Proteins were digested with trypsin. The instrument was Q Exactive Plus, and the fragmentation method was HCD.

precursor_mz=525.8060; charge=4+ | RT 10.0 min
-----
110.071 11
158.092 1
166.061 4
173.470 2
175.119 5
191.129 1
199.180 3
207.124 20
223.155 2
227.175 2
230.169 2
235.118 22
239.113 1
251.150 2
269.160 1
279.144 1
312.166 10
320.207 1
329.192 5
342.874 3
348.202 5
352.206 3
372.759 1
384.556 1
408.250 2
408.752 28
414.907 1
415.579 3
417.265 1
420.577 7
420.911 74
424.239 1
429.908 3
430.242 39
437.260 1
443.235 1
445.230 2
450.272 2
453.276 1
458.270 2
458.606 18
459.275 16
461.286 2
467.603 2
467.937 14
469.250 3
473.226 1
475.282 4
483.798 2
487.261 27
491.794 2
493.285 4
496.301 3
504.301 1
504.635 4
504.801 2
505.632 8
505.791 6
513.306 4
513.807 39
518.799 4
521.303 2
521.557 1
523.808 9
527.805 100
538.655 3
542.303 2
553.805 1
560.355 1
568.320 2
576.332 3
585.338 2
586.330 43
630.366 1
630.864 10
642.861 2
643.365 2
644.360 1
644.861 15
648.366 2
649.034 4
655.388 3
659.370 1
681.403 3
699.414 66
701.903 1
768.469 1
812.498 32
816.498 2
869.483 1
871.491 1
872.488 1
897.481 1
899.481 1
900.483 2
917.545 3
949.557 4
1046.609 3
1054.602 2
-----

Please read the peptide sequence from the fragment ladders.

Charge 4+ and m/z 525.8060 put the neutral mass of the precursor at 2099.195 Da.

y ions: C-terminus first, starting mass water plus a proton (19.018):
y1 175.119: +156.101 = R
y3 329.192: +154.073 = maybe G + P; order not shown
y4 430.242: +101.050 = T
y5 487.261: +57.019 = G
y6 586.330: +99.069 = V
y7 699.414: +113.084 = L/I
y8 812.498: +113.084 = L/I
y9 949.557: +137.059 = H
y10 1046.609: +97.052 = P
From: last y ion; to: whole peptide (MH+); difference: 1053.59 = an unread stretch

For the b series, read from the N-terminus and start from a proton (1.007):
b 816.498: +815.491 = an unread stretch
b 917.545: +101.047 = T
b 1054.602: +137.057 = H

Sequence with mass gaps: <815.491>THPHLLVGT<154.073>R. L = Leu or Ile.

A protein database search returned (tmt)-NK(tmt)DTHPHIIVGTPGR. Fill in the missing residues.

(tmt)-NK(tmt)D accounts for the 815.491 gap (calc. 815.491).
PG accounts for the 154.073 gap (calc. 154.074).
The peptide's calculated mass is 2099.201 Da.

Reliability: 0.99
Peaks accounted for:
m/z 175.119: y1
m/z 329.192: y3
m/z 430.242: y4
m/z 487.261: y5
m/z 586.330: y6
m/z 699.414: y7
m/z 812.498: y8
m/z 949.557: y9
m/z 475.282: y9^2
m/z 1046.609: y10
m/z 523.808: y10^2
m/z 642.861: y12^2
m/z 816.498: b3
m/z 408.752: b3^2
m/z 917.545: b4
m/z 459.275: b4^2
m/z 1054.602: b5
m/z 527.805: b5^2
m/z 352.206: b5^3
m/z 576.332: b6^2
m/z 384.556: b6^3
m/z 644.861: b7^2
m/z 467.937: b8^3
m/z 505.632: b9^3
m/z 538.655: b10^3
m/z 158.092: y1-NH3
m/z 312.166: y3-NH3
m/z 469.250: y5-H2O
m/z 568.320: y6-H2O
m/z 681.403: y7-H2O
m/z 450.272: b4-H2O^2
m/z 518.799: b5-H2O^2
m/z 521.303: prec-H2O^4
m/z 199.180: int II-CO
m/z 207.124: int HP-CO
m/z 223.155: int HI-CO
m/z 227.175: int II
m/z 235.118: int HP
m/z 239.113: int TH
m/z 251.150: int HI
m/z 348.202: int PHI
m/z 461.286: int PHII
m/z 473.226: int THPH
m/z 560.355: int PHIIV
m/z 110.071: Imm-H
m/z 230.169: whole tag
m/z 521.557: prec-H2O^4+i
m/z 643.365: y12^2+i